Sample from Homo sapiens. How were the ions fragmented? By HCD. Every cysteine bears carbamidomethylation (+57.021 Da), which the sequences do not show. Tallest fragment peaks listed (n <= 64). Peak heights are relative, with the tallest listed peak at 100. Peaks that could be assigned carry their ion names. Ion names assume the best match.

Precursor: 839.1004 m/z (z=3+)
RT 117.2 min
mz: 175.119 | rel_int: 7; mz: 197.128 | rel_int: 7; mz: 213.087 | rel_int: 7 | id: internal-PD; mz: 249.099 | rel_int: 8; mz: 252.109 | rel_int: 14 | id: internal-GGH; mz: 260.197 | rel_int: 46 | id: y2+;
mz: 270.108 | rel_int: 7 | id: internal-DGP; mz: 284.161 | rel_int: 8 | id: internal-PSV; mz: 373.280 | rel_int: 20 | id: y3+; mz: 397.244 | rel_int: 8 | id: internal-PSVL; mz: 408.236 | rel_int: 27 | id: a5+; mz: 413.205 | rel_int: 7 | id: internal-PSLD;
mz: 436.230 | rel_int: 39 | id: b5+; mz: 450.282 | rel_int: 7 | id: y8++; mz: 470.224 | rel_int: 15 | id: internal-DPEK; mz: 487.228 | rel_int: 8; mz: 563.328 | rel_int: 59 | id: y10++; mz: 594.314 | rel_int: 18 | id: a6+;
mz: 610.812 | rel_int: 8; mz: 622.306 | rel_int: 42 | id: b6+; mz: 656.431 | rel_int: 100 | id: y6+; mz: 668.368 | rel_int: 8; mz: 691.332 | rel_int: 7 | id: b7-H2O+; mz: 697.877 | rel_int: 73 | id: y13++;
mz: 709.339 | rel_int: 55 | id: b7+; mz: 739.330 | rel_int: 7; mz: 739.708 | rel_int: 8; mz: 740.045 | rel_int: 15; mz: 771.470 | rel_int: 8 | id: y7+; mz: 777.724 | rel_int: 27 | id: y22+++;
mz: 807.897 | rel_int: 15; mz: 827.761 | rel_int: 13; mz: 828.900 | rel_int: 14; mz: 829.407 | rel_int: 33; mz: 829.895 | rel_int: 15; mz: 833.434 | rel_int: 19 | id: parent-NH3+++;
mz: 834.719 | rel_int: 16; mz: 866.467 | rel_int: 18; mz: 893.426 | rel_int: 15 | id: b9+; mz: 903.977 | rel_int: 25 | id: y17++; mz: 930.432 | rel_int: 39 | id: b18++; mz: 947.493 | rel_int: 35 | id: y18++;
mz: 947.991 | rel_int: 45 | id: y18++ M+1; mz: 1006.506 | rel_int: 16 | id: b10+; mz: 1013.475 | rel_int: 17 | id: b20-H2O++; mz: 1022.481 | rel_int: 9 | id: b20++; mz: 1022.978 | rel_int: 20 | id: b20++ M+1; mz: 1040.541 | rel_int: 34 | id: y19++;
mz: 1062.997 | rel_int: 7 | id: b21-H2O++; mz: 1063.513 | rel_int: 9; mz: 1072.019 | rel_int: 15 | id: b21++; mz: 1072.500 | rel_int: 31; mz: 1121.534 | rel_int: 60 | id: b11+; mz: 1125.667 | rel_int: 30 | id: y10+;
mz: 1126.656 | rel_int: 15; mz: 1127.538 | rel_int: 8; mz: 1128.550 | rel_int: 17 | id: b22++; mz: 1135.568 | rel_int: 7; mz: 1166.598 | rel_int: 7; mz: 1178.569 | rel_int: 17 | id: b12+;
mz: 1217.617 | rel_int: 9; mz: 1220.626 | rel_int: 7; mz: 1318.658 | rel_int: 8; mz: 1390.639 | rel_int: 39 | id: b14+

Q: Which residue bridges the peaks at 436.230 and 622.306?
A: Between the peaks lies a gap of 186.076, matching tryptophan (W), for which the residue mass is 186.079.

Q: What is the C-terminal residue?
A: Lysine (K).

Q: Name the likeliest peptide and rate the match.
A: AIGGHWSPSLDGPDPEKDPSVLIK
Conf.: 0.99